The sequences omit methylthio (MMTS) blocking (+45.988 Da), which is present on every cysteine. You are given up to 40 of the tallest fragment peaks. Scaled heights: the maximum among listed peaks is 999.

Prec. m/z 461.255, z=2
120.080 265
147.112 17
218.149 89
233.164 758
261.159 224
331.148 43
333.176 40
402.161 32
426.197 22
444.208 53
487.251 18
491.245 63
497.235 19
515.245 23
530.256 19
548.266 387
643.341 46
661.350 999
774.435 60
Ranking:
  FILGGTDAK (0.50)
  FLLGGTDAK (0.50)
Annotation (top candidate): 120.08 F immonium, 147.11 y1+, 218.15 y2+, 233.16 a2+, 261.16 b2+, 333.18 y3+, 491.25 y5+, 530.26 y6-H2O+, 548.27 y6+, 643.34 y7-H2O+, 661.35 y7+, 774.44 y8+

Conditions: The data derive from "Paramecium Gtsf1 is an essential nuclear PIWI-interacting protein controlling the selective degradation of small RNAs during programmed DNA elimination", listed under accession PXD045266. Taxon: Paramecium triaurelia. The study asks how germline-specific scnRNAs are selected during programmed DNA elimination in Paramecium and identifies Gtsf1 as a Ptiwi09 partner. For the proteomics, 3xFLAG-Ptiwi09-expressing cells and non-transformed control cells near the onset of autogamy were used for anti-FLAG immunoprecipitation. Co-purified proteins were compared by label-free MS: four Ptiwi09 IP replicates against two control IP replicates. Recorded for this sample: strain: 51; material: whole cells; time: about 1.5 h before onset of autogamy; extract: anti-FLAG immunoprecipitation. Proteolysis was carried out with trypsin. The instrument was LTQ Orbitrap Elite.